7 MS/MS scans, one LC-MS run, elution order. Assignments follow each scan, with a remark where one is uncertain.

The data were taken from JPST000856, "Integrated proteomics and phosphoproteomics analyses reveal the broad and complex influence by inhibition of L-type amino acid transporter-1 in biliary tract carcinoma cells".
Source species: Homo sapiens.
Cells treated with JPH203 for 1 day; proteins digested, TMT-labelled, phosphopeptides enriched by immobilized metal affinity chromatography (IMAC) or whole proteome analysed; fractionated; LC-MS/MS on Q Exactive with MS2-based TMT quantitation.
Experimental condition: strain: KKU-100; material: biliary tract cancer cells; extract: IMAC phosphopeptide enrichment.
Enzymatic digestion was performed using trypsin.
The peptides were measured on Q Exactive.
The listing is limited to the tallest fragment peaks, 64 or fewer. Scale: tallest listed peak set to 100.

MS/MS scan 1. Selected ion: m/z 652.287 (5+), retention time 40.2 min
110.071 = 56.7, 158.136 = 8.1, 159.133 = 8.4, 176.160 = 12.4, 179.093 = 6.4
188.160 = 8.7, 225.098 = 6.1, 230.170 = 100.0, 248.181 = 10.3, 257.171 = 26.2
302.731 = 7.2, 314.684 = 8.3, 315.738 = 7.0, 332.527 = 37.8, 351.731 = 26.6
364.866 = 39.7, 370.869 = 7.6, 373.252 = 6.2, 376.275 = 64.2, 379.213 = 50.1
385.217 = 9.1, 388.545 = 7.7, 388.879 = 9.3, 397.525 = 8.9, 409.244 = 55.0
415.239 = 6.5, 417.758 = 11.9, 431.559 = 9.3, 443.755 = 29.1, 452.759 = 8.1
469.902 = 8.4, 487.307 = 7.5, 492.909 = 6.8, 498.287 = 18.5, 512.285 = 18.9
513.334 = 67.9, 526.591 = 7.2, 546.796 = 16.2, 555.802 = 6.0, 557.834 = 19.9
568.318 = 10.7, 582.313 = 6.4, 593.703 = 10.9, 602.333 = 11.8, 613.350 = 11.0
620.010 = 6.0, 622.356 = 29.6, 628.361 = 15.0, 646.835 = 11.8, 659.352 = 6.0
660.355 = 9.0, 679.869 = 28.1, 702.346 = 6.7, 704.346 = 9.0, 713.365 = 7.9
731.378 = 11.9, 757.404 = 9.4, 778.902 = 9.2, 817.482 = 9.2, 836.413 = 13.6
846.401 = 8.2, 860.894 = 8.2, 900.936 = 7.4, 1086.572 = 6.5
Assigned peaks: y1 +K[+229.1629] (376.275), y2 +H (513.334), y2(2+) (257.171), y3 +D (628.361), y3(2+) (314.684), y4 +E (757.404), y5(2+) +K[+229.1629] (557.834), y6(2+) +E (622.356), y6(3+) (415.239), y7(2+) +D (679.869), b2(2+) +[+229.1629]-K[+229.1629]D (351.731), b3 +D (817.482), b3(2+) (409.244), y6-H2O(2+) (613.350), y9-H3PO4(2+) (778.902), y10-H3PO4(2+) (836.413), y11-H3PO4(2+) (900.936), b4-H3PO4(2+) (443.755), b5-H3PO4(2+) (512.285), internal EK[+229.1629] (487.307), internal DEK[+229.1629] (602.333), internal EDEK[+229.1629] (731.378), immonium H (110.071), intact tag (230.170)
What it could be:
- [+229.1629]-K[+229.1629]DDS[+79.9663]HS[+79.9663]AEDS[+79.9663]EDEK[+229.1629]EDHK[+229.1629] | 0.75
- another sequence or form | 0.25

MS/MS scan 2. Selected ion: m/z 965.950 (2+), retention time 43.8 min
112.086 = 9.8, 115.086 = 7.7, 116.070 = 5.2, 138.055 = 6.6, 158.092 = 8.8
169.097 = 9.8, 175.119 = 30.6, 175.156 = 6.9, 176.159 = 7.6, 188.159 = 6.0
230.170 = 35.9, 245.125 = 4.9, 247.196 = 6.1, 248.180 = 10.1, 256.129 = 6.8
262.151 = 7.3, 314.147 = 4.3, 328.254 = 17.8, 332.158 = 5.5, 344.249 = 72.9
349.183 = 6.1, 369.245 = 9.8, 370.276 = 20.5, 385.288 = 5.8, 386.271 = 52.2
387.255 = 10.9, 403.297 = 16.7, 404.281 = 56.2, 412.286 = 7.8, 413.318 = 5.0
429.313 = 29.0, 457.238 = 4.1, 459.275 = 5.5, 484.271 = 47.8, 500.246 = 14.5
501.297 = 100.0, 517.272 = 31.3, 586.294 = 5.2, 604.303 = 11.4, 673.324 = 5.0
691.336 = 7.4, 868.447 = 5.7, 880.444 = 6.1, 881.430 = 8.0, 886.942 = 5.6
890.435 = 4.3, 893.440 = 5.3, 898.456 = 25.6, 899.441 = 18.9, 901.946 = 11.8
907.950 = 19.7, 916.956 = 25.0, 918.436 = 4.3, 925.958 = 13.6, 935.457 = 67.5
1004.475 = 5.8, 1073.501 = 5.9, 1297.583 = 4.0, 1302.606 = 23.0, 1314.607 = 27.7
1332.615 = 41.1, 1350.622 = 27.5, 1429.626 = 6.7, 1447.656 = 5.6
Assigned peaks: y1 +R (175.119), y2 +S (262.151), y3 +S (349.183), y5 +PA (517.272), y6 +S (604.303), y7 +S (691.336), y9 +PF (935.457), b1 +[+229.1629]-R (386.271), b2 +N[+0.9840] (501.297), y1-NH3 (158.092), y2-NH3 (245.125), y3-NH3 (332.158), y5-NH3 (500.246), y6-H2O (586.294), y7-H2O (673.324), y9-NH3 (918.436), y10-H2O (1004.475), y14-H3PO4 (1332.615), b2-NH3 (484.271), b7-H3PO4 (898.456), prec-H3PO4(2+) (916.956), internal PA (169.097), internal SPA (256.129), immonium R-NH3 (112.086), intact tag (230.170)
What it could be:
- [+229.1629]-RN[+0.9840]GPS[+79.9663]SSPFSSPASSR | 0.90

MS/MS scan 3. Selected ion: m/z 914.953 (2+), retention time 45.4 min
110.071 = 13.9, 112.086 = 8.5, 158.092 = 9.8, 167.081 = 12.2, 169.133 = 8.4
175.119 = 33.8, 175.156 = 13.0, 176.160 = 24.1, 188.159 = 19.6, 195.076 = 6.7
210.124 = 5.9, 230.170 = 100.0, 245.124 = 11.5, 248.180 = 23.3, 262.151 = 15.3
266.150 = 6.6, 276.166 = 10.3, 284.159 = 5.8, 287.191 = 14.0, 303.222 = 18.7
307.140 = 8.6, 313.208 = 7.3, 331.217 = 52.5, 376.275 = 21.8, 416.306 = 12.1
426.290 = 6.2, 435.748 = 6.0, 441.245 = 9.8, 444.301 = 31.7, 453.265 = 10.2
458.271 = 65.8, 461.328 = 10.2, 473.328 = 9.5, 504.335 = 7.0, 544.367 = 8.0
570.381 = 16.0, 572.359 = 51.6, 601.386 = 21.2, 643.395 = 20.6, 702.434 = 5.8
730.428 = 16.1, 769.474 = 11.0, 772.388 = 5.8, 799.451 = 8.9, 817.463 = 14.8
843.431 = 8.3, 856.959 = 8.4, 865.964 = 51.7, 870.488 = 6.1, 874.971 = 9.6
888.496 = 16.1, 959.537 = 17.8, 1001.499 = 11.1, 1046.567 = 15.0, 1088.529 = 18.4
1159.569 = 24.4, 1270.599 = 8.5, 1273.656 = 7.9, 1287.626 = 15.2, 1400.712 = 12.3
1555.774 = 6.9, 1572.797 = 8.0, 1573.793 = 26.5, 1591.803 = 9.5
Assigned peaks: y1 +R (175.119), y2 +S (262.151), y4 +PV (458.271), b1 +[+229.1629]-T (331.217), b2 +L (444.301), b3 +Q (572.359), b4 +A (643.395), b5 +S (730.428), b6 +S (817.463), b7 +A (888.496), b8 +A (959.537), b9 +S (1046.567), y1-NH3 (158.092), y2-NH3 (245.124), y4-NH3 (441.245), y8-H3PO4 (772.388), y9-H3PO4 (843.431), y11-H3PO4 (1001.499), y12-H3PO4 (1088.529), y13-H3PO4 (1159.569), y14-H3PO4 (1287.626), y15-H3PO4 (1400.712), b2-H2O (426.290), b6-H2O (799.451), b7-H2O (870.488), b12-H3PO4 (1273.656), a1 (303.222), a2 (416.306), a3 (544.367), a5 (702.434), prec-H3PO4(2+) (865.964), internal PVS-H2O (266.150), internal PVS (284.159), immonium R-NH3 (112.086), intact tag (230.170)
What it could be:
- [+229.1629]-TLQASSAASSAS[+79.9663]PVSR | 0.90
- [+229.1629]-TLQASSAASS[+79.9663]ASPVSR | 0.05

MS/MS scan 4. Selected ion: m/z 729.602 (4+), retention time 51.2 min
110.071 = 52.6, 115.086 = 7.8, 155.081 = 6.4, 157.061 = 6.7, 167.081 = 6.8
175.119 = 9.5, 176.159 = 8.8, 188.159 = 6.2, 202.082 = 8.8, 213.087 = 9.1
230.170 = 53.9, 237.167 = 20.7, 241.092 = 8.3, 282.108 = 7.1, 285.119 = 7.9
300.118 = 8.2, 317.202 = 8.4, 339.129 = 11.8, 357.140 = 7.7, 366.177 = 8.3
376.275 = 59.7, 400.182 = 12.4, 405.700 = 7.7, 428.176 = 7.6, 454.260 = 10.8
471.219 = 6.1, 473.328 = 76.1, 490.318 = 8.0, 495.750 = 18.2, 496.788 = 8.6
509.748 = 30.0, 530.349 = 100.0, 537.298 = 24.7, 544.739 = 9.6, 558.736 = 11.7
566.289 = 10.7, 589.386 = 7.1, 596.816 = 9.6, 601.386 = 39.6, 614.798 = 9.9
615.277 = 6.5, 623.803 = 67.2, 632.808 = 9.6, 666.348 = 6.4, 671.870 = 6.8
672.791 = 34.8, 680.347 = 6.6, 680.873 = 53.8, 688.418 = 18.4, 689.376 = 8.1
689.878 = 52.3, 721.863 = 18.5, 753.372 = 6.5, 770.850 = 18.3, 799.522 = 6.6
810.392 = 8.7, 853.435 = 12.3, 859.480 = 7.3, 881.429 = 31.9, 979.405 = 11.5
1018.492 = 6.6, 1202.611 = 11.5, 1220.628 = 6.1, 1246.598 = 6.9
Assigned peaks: y1 +K[+229.1629] (376.275), y2 +P (473.328), y2(2+) (237.167), y3 +G (530.349), y4 +A (601.386), y5 +S (688.418), y7 +GN (859.480), b1 +[+229.1629]-S (317.202), b2 +H (454.260), b7 (979.405), b8(2+) +H (558.736), b9(2+) +L (615.277), b10(2+) +D (672.791), b3-H3PO4 (537.298), b5-H3PO4 (753.372), b6-H3PO4 (810.392), b6-H3PO4(2+) (405.700), b7-H3PO4 (881.429), b8-H3PO4 (1018.492), b8-H3PO4(2+) (509.748), b9-H3PO4(2+) (566.289), b10-H3PO4 (1246.598), b10-H3PO4(2+) (623.803), b11-H3PO4(2+) (680.347), b12-H2O(2+) (770.850), internal GP (155.081), internal NS (202.082), internal HLD (366.177), internal TPNS (400.182), immonium H (110.071), intact tag (230.170)
What it could be:
- [+229.1629]-SHT[+79.9663]SEGAHLDITPNSGAAGNSAGPK[+229.1629] selected as M+1 | 0.50
- [+229.1629]-SHTS[+79.9663]EGAHLDITPN[+0.9840]SGAAGNSAGPK[+229.1629] | 0.25
- [+229.1629]-SHTS[+79.9663]EGAHLDITPNSGAAGNSAGPK[+229.1629] selected as M+1 | 0.20

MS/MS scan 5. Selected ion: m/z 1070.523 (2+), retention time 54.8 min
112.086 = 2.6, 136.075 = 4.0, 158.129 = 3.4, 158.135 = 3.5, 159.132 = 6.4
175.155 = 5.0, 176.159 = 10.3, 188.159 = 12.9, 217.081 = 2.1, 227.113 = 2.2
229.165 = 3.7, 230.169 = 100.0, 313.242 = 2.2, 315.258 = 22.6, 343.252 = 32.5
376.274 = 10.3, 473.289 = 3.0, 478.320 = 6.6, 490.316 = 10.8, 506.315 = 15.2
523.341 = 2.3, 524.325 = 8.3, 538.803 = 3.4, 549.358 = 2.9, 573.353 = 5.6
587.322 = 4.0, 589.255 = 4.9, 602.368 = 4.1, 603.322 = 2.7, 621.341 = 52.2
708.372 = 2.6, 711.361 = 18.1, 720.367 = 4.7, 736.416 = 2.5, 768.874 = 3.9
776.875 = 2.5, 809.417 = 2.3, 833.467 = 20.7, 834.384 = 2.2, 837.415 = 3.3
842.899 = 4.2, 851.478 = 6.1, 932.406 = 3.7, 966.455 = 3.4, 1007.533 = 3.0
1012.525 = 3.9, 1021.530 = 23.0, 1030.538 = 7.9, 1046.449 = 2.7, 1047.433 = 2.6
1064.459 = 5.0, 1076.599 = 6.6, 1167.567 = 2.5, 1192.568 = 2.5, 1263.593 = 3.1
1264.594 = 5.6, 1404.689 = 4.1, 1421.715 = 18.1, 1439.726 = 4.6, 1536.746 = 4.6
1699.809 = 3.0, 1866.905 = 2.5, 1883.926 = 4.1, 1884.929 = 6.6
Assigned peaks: y1 +K[+229.1629] (376.274), y2 +N (490.316), y5 +PYT (851.478), b1 +[+229.1629]-L (343.252), b2 +Y (506.315), b3 +N[+0.9840] (621.341), y2-NH3 (473.289), y3-H2O (573.353), y4-H2O (736.416), y5-H2O (833.467), y7-H2O (1076.599), y7-H2O(2+) (538.803), y10-H3PO4 (1421.715), y10-H3PO4(2+) (711.361), y11-H3PO4 (1536.746), y11-H3PO4(2+) (768.874), y12-H3PO4 (1699.809), b11-H3PO4(2+) (776.875), a1 (315.258), a2 (478.320), prec-H3PO4(2+) (1021.530), internal ES (217.081), immonium R-NH3 (112.086), immonium Y (136.075), intact tag (230.169)
What it could be:
- [+229.1629]-LYN[+0.9840]S[+79.9663]EESRPYTNK[+229.1629] | 0.85
- another sequence or form | 0.15

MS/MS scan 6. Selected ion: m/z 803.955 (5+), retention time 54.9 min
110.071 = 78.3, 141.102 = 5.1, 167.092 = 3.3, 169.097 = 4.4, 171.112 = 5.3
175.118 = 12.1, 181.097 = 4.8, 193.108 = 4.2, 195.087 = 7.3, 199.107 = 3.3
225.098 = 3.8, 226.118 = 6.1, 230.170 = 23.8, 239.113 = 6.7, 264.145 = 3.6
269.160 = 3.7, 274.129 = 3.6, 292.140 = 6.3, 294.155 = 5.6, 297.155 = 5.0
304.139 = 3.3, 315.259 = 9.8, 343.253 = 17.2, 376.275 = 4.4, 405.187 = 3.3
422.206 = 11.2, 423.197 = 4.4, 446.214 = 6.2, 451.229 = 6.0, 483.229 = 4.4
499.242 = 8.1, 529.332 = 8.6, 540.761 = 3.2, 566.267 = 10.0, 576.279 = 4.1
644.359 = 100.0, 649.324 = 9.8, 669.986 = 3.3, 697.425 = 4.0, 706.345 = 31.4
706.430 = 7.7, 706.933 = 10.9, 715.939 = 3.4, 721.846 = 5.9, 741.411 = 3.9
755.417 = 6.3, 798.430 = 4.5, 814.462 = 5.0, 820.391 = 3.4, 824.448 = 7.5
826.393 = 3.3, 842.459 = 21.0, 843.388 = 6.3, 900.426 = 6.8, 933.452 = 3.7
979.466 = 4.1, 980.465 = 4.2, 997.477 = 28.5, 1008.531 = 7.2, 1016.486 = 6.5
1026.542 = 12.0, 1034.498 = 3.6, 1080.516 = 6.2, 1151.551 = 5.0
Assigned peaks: y1 +R (175.118), y7 (649.324), y8 +G (706.345), y9(2+) +H (422.206), y10 +G (900.426), y11 +P (997.477), y11(2+) (499.242), b1 +[+229.1629]-I (343.253), b2 +W (529.332), b3 +D (644.359), b4 +P (741.411), b5 +T (842.459), b7 +PS (1026.542), y11-H2O (979.466), y12-H3PO4 (1080.516), y12-H3PO4(2+) (540.761), y13-H3PO4 (1151.551), y13-H3PO4(2+) (576.279), y16-H3PO4(2+) (721.846), b5-H2O (824.448), b7-H2O (1008.531), a1 (315.259), a5 (814.462), internal PA-CO (141.102), internal GH-CO (167.092), internal PA (169.097), internal PT-CO (171.112), internal PT-H2O (181.097), internal GH (195.087), internal PT (199.107), internal SH (225.098), internal PAG (226.118), internal PGH (292.140), internal PAGA (297.155), internal TPSH (423.197), internal PGRGD (483.229), immonium H (110.071), intact tag (230.170), y11-H2O+i (980.465)
What it could be:
- [+229.1629]-IWDPTPSHT[+79.9663]PAGAATPGRGDT[+79.9663]PGHAT[+79.9663]PGHGGATSSAR | 0.40
- [+229.1629]-IWDPTPSHTPAGAAT[+79.9663]PGRGDT[+79.9663]PGHAT[+79.9663]PGHGGATSSAR | 0.25
- [+229.1629]-IWDPTPSHT[+79.9663]PAGAAT[+79.9663]PGRGDTPGHAT[+79.9663]PGHGGATSSAR | 0.20
- another sequence or form | 0.15

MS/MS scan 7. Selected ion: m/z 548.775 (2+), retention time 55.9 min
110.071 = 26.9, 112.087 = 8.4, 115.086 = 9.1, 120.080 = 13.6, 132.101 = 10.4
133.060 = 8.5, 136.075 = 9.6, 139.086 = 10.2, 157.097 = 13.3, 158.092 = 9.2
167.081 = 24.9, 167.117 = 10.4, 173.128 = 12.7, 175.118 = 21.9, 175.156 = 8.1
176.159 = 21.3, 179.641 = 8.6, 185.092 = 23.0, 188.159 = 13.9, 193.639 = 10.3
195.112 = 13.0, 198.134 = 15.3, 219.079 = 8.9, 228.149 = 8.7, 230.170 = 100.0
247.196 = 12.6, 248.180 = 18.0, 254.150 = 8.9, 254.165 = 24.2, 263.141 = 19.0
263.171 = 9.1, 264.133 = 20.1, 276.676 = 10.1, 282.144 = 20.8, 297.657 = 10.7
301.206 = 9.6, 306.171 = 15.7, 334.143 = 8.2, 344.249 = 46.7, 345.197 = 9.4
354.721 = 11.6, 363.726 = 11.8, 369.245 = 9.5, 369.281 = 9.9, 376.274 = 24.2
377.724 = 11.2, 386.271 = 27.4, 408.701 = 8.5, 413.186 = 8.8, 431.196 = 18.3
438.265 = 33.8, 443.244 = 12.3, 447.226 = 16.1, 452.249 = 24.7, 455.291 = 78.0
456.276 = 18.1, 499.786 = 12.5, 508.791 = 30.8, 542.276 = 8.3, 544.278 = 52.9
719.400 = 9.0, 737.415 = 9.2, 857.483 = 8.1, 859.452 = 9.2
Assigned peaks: y1 +L (132.101), y2 +M (263.141), y4 +PS (447.226), y5 +P (544.278), b1 +[+229.1629]-R (386.271), b2-H3PO4 (455.291), b5-H2O(2+) (408.701), prec-H3PO4(2+) (499.786), immonium R-NH3 (112.087), intact tag (230.170)
What it could be:
- [+229.1629]-RS[+79.9663]PPSML | 0.98